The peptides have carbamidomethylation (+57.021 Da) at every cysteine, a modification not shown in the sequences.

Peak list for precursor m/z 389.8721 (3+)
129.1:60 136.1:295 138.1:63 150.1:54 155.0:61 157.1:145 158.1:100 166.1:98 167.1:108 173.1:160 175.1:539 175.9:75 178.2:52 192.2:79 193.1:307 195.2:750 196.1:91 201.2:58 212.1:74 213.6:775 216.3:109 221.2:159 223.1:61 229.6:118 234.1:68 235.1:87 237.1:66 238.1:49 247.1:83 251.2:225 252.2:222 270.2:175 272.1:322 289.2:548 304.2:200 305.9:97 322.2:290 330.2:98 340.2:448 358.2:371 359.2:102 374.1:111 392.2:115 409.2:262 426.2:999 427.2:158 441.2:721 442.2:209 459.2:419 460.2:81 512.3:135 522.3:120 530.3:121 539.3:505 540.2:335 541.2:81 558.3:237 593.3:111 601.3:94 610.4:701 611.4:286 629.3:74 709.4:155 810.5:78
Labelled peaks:
136.1,imm(Y)
157.1,y1-H2O
167.1,a2
175.1,y1
195.2,b2
213.6,y3 2+
272.1,y2-NH3
289.2,y2
305.9,y5 2+
330.2,a3
340.2,b3-H2O
358.2,b3
359.2,b3 M+1
409.2,y3-NH3
426.2,y3
427.2,y3 M+1
441.2,b4-H2O
442.2,b4-H2O M+1
459.2,b4
460.2,b4 M+1
522.3,y4-NH3
539.3,y4
558.3,b5
593.3,y5-NH3
610.4,y5
611.4,y5 M+1
629.3,b6
709.4,y6
810.5,y7
Candidate peptides: {"HGYTVALHNR": "confident, 99%"}
Chemical formula: C51H78N18O14; Calculated monoisotopic mass: 1166.5945 Da; Precursor mass error: -0.0 ppm; Taxon: Mycolicibacterium smegmatis; Precursor neutral mass: 1166.594 Da; Residues whose order the peaks leave open: H1-G2

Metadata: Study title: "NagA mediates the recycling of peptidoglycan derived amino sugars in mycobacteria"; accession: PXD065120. The specimen is from Mycolicibacterium smegmatis. Experimental condition: material: whole cells; medium: Middlebrook 7H9; time: mid-exponential phase (OD600 0.8); genotype: nagA deletion mutant. The digest was prepared with trypsin. Tandem mass spectra were obtained on Orbitrap Fusion. Expect fragment mass errors of up to 0.5 m/z.